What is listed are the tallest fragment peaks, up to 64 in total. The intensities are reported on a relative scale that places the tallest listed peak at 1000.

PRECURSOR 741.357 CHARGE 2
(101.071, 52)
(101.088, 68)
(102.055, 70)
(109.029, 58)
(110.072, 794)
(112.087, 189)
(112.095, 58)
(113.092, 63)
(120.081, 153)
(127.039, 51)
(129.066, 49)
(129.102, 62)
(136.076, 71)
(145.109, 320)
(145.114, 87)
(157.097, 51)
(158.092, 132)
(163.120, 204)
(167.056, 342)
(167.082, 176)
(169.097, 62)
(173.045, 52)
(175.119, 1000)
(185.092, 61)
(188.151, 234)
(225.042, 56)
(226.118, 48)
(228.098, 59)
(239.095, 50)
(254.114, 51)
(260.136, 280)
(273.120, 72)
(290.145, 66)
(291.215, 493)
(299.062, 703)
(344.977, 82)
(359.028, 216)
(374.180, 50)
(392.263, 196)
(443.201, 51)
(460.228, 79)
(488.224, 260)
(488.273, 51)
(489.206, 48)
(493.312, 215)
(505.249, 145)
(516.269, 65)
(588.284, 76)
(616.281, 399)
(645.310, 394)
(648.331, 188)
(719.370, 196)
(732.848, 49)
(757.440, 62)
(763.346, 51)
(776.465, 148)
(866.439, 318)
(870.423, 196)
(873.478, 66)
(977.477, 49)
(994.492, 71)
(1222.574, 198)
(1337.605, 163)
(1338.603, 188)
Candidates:
- [iTRAQ4plex]-DNNQFASASLDR, probability 99%
Modifications: an iTRAQ 4-plex tag on the N-terminus
Calculated mass: 1480.7028 Da
Share of listed intensity explained: 40%
Cleavages seen: 8 of 11
From protein: Coatomer subunit beta' (Copb2, O55029)
Species: Mus musculus
Order taken from the database: S7-L10
Assignments: {"imm Q": 101.071, "imm R-NH3": 112.087, "imm F": 120.081, "tag ion": 145.109, "y(1)-NH3": 158.092, "y(1)": 175.119, "b(1)": 260.136, "y(2)-NH3": 273.120, "y(2)": 290.145, "b(2)": 374.180, "a(3)": 460.228, "b(3)": 488.224, "a(4)": 588.284, "b(4)": 616.281, "y(6)": 648.331, "y(7)": 719.370, "prec-NH3(2+)": 732.848, "b(5)": 763.346, "y(8)": 866.439, "y(9)-NH3": 977.477, "y(9)": 994.492, "y(11)": 1222.574}

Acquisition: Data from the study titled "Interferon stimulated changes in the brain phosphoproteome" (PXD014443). Biological source: Mus musculus. Recorded for this sample: material: primary astrocytes; extract: singly phosphorylated peptides; fraction: 2. The peptides come from proteins digested with trypsin. For these measurements the instrument was Q Exactive.